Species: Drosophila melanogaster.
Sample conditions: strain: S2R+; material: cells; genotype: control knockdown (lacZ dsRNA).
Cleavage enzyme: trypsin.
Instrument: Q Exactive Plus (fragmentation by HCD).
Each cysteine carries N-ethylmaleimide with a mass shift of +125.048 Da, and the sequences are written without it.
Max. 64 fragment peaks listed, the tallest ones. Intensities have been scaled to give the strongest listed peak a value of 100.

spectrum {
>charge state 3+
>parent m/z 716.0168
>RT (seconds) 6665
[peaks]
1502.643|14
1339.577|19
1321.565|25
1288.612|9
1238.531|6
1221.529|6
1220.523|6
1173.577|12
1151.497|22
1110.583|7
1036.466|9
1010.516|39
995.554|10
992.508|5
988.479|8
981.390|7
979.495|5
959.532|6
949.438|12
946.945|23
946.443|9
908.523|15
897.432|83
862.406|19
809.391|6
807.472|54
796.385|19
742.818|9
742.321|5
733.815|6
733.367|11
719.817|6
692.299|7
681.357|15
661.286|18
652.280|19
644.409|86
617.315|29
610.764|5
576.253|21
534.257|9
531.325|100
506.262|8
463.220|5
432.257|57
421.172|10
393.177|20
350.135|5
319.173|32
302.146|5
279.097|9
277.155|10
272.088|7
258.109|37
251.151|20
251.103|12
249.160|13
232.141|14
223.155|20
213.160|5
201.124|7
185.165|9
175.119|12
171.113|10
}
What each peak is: 175.119: y(1), 232.141: y(2), 319.173: y(3), 432.257: y(4), 531.325: y(5), 644.409: y(6), 807.472: y(7), 908.523: y(8), 995.554: y(9), 1110.583: y(10), 988.479: y(17)++, 171.113: b(2), 733.367: b(6), 862.406: b(7), 949.438: b(8), 1036.466: b(9), 1151.497: b(10), 576.253: b(10)++, 1238.531: b(11), 1339.577: b(12), 1502.643: b(13), 302.146: y(3)-NH3, 1220.523: b(11)-H2O, 610.764: b(11)-H2O++, 1321.565: b(12)-H2O, 661.286: b(12)-H2O++, 742.818: b(13)-H2O++, 185.165: IV-CO internal, 201.124: LS internal, 213.160: IV internal, 249.160: YI-CO internal, 277.155: YI internal, 1221.529: b(11)-H2O 13C
Possible peptides:
1. AVYRQDESSDSTYIVLSGR: high
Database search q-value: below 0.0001 | Protein's organism: Drosophila melanogaster